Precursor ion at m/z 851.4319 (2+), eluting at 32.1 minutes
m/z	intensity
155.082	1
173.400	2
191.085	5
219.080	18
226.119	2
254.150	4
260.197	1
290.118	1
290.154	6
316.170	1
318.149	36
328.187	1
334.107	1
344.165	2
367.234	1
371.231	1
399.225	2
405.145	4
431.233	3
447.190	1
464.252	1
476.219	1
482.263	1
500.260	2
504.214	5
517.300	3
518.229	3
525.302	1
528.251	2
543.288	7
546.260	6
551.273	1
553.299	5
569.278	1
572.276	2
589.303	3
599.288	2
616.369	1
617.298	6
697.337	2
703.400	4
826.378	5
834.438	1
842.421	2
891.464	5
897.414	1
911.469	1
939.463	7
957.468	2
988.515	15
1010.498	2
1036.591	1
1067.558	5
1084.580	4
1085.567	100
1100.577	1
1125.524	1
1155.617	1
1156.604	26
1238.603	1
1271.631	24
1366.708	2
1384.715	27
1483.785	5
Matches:
  M[Oxidation]AVLDAPPGMSVQ[Deamidated]QIK | uncertain, 50%
  M[Oxidation]AVLDAPPGMSVQQ[Deamidated]IK | uncertain, 45%
Same sequence; the site is what is uncertain.
Protein: Phage tail sheath protein (FEAC_28460, A0A0D8FR14)
Protein positions: 285-300
Measured neutral mass: 1700.849 Da
Ions assigned (first sequence):
y2	260.197
y4	517.300
y5	616.369
y6	703.400
y7	834.438
y8	891.464
y9	988.515
y10	1085.567
y10^2	543.288
y11	1156.604
y12	1271.631
y13	1384.715
y14	1483.785
b2	219.080
b3	318.149
b4	431.233
b5	546.260
b6	617.298
y3-NH3	371.231
y10-H2O	1067.558
y13-H2O	1366.708
b2-CH4SO	155.082
b3-CH4SO	254.150
b4-CH4SO	367.234
b5-CH4SO	482.263
b5-H2O	528.251
b6-CH4SO	553.299
b6-H2O	599.288
a2	191.085
a3	290.154
a6	589.303
parent-H2O^2	842.421
VLD internal	328.187
AVLD internal	399.225
MSVQ[Deamidated] internal	447.190
PPGMSV internal	569.278

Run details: Sample source (organism): Ferrimicrobium acidiphilum DSM 19497. Recorded for this sample: run type: fraction series; strain: DSM 19497; material: cells; fraction: basic reverse phase fraction 08. The sample was digested using trypsin. Instrument used: Orbitrap Fusion. Fragmentation used: HCD.